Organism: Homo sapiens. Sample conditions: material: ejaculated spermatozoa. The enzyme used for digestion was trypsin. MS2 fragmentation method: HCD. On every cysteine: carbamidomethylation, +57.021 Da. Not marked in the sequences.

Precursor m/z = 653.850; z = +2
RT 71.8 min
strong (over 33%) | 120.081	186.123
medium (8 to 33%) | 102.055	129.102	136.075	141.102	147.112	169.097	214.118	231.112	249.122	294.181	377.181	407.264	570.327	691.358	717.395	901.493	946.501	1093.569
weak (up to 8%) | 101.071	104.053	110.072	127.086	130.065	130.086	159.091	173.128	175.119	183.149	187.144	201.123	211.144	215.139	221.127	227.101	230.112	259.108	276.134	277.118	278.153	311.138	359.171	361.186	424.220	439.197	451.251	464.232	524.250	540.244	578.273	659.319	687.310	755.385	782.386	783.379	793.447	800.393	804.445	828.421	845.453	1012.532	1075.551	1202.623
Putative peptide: NVFTQFYIFK
ID confidence: strong, 90%
Mods: none
Explained intensity: 68%
Bond coverage: 8 of 9
From protein: Testis-expressed protein 11 (TEX11, Q8IYF3)
Location: 490-499
Protein's organism: Homo sapiens
Neutral mass: 1305.685 Da
Stretches of unproven order: N1-V2
Peak annotations:
101.071 → imm. Q
120.081 → imm. F
129.102 → y1-H2O
130.086 → y1-NH3
136.075 → imm. Y
147.112 → y1
186.123 → a2
214.118 → b2
221.127 → internal FT-CO
230.112 → internal TQ
231.112 → internal FT-H2O
249.122 → internal FT
276.134 → internal QF
294.181 → y2
311.138 → internal FY
359.171 → internal FTQ-H2O
361.186 → b3
377.181 → internal FTQ
407.264 → y3
424.220 → internal FYI
439.197 → internal QFY
524.250 → internal FTQF
540.244 → internal TQFY
570.327 → y4
717.395 → y5
828.421 → y6-NH3
845.453 → y6
946.501 → y7
1075.551 → y8-H2O
1093.569 → y8